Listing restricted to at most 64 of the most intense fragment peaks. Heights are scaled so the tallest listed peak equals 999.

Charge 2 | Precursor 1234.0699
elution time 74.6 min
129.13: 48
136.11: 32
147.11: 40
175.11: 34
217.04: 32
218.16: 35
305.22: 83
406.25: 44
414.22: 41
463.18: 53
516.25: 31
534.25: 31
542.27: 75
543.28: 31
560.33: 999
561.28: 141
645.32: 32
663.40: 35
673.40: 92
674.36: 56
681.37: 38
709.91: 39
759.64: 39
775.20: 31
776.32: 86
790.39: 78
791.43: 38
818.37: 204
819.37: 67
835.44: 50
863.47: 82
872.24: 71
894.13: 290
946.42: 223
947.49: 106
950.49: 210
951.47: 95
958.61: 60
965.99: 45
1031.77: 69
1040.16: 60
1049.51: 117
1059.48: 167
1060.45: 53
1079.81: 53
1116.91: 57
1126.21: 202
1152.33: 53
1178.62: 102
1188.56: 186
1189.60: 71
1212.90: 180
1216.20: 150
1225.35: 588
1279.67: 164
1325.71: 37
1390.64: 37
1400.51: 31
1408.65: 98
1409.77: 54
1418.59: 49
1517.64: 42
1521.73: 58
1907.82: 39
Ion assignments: y1+ at 147.11, y2+ at 218.16, y3+ at 305.22, y4+ at 406.25, y5+ at 463.18, y6+ at 560.33, y7+ at 673.40, y8+ at 776.32, y9+ at 863.47, y10+ at 950.49, y11+ at 1049.51, y12+ at 1178.62, y13+ at 1279.67, y14+ at 1408.65, y15+ at 1521.73, y17++ at 894.13, y18++ at 958.61, y21++ at 1126.21, b2+ at 217.04, b6+ at 681.37, b7+ at 818.37, b8+ at 946.42, b9+ at 1059.48, b10+ at 1188.56, b11++ at 645.32, b12+ at 1418.59, b12++ at 709.91, b13+ at 1517.64, b17+ at 1907.82, y1-H2O+ at 129.13, y6-H2O+ at 542.27, y11-H2O++ at 516.25, b5-H2O+ at 534.25, b6-H2O+ at 663.40, b12-H2O+ at 1400.51, a7+ at 790.39, precursor-H2O++ at 1225.35, y6+ iso1 at 561.28, b7+ iso1 at 819.37, b8+ iso1 at 947.49, y10+ iso1 at 951.47, b9+ iso1 at 1060.45, b10+ iso1 at 1189.60, y14+ iso1 at 1409.77
Candidate: SESTFEHQLETEVSSCLPGTSAK
Reliability: 99%
Molecular formula: C103H163N27O41S
Theoretical neutral mass: 2466.1220 Da
Intensity explained: 82%
Protein match: Rho GTPase-activating protein 21 (Arhgap21, Q6DFV3)
Taxon: Mus musculus
Observed mass: 2466.125 Da
Order not shown by the fragments: S1-E2, S3-F5

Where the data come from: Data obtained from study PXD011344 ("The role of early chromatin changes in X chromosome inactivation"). Derived from Mus musculus. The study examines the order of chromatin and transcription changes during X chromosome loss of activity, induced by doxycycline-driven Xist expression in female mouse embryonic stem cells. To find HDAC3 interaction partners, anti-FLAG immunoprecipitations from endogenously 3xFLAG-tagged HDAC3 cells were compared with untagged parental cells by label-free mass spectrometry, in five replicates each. Experimental condition: strain: TX1072 female embryonic stem cell line or derived clone; material: embryonic stem cell nuclear extract; extract: anti-FLAG immunoprecipitation, on-bead digest. The sample was digested using trypsin. Precursors were fragmented using HCD; instrument: Orbitrap Fusion. Fragment m/z values are accurate only to about 0.5.